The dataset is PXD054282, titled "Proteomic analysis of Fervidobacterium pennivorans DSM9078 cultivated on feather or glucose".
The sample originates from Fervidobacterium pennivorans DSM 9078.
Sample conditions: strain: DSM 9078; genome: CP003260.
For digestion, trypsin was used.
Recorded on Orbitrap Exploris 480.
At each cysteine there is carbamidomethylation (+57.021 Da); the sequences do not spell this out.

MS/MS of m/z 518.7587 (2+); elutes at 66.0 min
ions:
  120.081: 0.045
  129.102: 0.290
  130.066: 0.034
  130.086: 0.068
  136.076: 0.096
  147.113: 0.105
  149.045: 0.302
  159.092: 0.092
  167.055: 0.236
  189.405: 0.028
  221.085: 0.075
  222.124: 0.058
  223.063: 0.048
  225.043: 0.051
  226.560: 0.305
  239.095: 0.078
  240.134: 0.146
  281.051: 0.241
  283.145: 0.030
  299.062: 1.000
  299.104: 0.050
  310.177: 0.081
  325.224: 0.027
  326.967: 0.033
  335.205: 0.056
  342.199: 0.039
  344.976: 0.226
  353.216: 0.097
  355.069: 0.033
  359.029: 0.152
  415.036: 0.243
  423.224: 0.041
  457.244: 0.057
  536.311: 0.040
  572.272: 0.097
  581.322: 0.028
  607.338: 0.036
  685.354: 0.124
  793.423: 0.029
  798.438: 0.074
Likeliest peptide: ENWAIFEK
Reliability: 90%
Elemental formula: C49H69N11O14; Precursor error: +0.3 ppm; From protein: ABC-type sugar transport system, periplasmic component (Ferpe_0448, H9UAP5); Protein positions: 436-443; Taxon: Fervidobacterium pennivorans; Precursor neutral mass: 1035.503 Da; Residues the ladder does not order: E1-N2, W3-A4, F6-E7
Annotated peaks:
120.081 imm. F
129.102 y1-H2O
130.086 y1-NH3
147.113 y1
159.092 imm. W
423.224 y3
536.311 y4
793.423 y6